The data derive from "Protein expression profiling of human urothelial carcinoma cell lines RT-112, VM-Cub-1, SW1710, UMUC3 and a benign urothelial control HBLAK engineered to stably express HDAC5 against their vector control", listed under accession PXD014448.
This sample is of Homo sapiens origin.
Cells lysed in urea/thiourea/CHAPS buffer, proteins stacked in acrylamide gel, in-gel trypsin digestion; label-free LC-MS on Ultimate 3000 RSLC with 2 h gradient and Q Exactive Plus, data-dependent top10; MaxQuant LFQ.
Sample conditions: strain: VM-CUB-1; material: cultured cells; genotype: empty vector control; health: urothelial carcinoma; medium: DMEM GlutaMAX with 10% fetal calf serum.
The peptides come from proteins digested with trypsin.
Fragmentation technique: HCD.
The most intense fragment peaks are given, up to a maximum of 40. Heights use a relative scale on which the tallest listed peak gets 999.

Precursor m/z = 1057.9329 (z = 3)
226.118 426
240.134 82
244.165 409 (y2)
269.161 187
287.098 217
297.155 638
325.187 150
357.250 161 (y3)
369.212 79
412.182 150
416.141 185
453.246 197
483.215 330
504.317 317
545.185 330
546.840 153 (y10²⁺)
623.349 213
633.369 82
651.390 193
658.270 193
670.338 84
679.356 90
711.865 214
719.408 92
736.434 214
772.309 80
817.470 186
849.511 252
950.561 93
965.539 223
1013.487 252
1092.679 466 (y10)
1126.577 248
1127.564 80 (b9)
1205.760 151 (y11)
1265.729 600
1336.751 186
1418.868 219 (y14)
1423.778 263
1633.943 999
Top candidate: NDEELNK[Carboxymethyl]LLGGVTIAQGGVLPNIQAVLLPK
Certainty: unlikely, 30%
Observed mass: 3170.777 Da